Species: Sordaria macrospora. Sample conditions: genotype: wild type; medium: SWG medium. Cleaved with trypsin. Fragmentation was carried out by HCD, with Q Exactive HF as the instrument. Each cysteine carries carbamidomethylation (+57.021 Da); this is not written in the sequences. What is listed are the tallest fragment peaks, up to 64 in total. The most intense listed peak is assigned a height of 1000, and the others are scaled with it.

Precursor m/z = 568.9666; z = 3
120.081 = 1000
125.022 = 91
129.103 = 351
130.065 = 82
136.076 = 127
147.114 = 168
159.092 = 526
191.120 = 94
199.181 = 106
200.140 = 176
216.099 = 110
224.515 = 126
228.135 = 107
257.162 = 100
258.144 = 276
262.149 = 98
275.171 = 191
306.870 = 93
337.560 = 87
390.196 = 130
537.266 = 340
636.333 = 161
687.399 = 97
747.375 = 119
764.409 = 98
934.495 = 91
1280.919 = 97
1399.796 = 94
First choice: VNEDSILAVQVFDQK
Assignment confidence: probable
Mods: none
Elemental formula: C75H121N19O26
Theoretical neutral mass: 1703.8730 Da
Share of listed intensity explained: 63%
Bonds covered: 6 of 14
Precursor neutral mass: 1703.878 Da
Fragment matches: 120.081 -> imm. F, 129.103 -> y_1-H2O, 147.114 -> y_1, 200.140 -> int(VQ-CO), 228.135 -> int(VQ), 257.162 -> y_2-H2O, 258.144 -> y_2-NH3, 275.171 -> y_2, 390.196 -> y_3, 537.266 -> y_4, 636.333 -> y_5, 747.375 -> y_6-NH3, 934.495 -> y_8